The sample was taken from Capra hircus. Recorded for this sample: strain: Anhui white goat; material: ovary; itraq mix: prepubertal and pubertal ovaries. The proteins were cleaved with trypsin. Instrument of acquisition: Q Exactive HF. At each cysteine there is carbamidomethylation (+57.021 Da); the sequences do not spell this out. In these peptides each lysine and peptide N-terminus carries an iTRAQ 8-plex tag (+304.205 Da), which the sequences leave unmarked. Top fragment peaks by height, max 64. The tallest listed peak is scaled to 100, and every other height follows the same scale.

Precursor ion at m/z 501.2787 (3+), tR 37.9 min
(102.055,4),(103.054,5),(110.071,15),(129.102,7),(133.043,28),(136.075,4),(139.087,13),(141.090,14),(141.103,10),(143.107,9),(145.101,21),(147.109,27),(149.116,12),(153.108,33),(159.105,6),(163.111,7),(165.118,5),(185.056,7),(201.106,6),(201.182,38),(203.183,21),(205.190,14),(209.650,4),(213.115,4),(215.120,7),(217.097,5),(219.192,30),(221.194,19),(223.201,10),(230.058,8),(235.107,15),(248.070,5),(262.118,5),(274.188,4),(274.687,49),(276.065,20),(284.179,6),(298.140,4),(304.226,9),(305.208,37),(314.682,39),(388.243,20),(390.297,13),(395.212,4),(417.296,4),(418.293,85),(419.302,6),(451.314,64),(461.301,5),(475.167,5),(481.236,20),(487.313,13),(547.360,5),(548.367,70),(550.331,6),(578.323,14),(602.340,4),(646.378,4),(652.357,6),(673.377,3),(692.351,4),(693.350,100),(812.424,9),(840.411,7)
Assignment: ICDFNPK
Confidence: moderate, 65%
Runners-up: LCDFNPK, very weak, 35%
I/L variants: identical fragment masses.
Precursor neutral mass: 1500.814 Da
Peak assignments, taking the likeliest candidate: 693.35: b3, 418.29: b1, 548.37: y2, 451.31: y1, 274.69: y2^2, 305.21: whole tag, 133.04: C(cam) immonium, 578.32: b2, 390.30: a1, 812.42: a4, 840.41: b4, 550.33: a2